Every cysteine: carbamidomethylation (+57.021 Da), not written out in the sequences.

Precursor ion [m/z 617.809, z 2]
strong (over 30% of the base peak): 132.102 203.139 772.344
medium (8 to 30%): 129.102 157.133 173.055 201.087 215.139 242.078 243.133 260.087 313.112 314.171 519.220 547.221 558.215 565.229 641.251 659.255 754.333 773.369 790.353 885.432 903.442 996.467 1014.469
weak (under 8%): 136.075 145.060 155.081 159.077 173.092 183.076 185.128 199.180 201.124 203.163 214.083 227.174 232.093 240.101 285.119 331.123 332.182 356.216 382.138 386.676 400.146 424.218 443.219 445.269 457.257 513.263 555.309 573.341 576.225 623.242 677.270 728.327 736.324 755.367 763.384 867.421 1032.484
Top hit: DGSASGTTLLEAL [99%]
PTMs: none | Chemical formula: C51H87N13O22 | Theoretical neutral mass: 1233.6089 Da | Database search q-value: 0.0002 | Termini: one end was not made by the enzyme
Peak identities:
132.102  y1
203.139  y2
332.182  y3
445.269  y4
173.055  b2
260.087  b3
331.123  b4
576.225  b7
677.270  b8
790.353  b9
903.442  b10
1032.484  b11
185.128  y2-H2O
314.171  y3-H2O
242.078  b3-H2O
313.112  b4-H2O
400.146  b5-H2O
558.215  b7-H2O
659.255  b8-H2O
772.344  b9-H2O
885.432  b10-H2O
1014.469  b11-H2O
145.060  a2
232.093  a3
159.077  int(SA)
173.092  int(EA-CO)
183.076  int(EA-H2O)
199.180  int(LL-CO)
201.087  int(EA)
215.139  int(TL)
227.174  int(LL)
243.133  int(LE)
356.216  int(LLE)

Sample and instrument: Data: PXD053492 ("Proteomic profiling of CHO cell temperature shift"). Source organism: Cricetulus griseus. Experimental condition: strain: CHO-K1 (monoclonal antibody producing); material: cells; medium: SFM-II; treatment: temperature shift to 31 °C. The digesting enzyme was trypsin. Which instrument and fragmentation? Orbitrap Eclipse and HCD.